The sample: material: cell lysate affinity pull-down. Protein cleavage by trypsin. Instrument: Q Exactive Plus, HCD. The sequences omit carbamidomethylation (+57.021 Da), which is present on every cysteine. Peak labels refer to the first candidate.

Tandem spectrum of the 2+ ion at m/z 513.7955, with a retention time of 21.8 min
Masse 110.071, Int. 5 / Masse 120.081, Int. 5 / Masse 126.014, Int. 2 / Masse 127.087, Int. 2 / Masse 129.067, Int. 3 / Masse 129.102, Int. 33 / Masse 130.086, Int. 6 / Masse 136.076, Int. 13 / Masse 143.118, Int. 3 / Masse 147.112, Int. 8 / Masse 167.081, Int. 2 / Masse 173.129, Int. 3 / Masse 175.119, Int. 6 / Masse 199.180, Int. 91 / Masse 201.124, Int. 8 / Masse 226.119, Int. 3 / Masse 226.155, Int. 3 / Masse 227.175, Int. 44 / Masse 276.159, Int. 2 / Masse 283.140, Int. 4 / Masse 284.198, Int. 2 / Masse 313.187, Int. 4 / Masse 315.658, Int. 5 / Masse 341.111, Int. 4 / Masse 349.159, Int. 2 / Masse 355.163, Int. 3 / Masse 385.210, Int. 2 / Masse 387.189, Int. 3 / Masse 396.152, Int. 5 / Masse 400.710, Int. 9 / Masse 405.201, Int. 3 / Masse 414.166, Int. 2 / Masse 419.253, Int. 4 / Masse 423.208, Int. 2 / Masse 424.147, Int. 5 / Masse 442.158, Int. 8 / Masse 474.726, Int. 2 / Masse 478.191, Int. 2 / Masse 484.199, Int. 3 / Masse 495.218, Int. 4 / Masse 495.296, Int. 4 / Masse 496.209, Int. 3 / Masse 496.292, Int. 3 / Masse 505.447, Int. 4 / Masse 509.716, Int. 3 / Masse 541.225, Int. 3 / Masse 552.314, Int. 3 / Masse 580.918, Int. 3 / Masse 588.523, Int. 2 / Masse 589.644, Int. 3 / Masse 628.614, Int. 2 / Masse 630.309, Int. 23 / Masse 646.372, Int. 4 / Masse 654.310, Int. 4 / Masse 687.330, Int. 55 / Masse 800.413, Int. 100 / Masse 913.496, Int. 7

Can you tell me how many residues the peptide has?
Residue count: 9.

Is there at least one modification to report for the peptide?
The answer is no.

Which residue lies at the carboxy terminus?
K, lysine.

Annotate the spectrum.
147.112 is y1 +K | 405.201 is y3 +EE | 630.309 is y5 +PQ | 315.658 is y5(2+) | 687.330 is y6 +G | 800.413 is y7 +L | 400.710 is y7(2+) | 913.496 is y8 +I | 227.175 is b2 +LI | 129.102 is y1-H2O | 130.086 is y1-NH3 | 387.189 is y3-H2O | 199.180 is a2 | 226.119 is int(PQ) | 283.140 is int(GPQ) | 284.198 is int(ILG) | 355.163 is int(PQE)

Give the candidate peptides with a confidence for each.
LILGPQEEK
Estimated probability: 99%

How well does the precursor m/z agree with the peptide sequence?
Calculation gives m/z 513.7951, hence an error of +0.7 ppm.

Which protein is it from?
Centromere protein C (CENPC, Q03188), residues 872 to 880.

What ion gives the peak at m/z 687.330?
The peak at m/z 687.330 comes from y6, that is, the last 6 residues (GPQEEK), charge 1+.

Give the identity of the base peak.
The peak at m/z 800.413 is the ion y7, which here means the last 7 residues (LGPQEEK), charge 1+.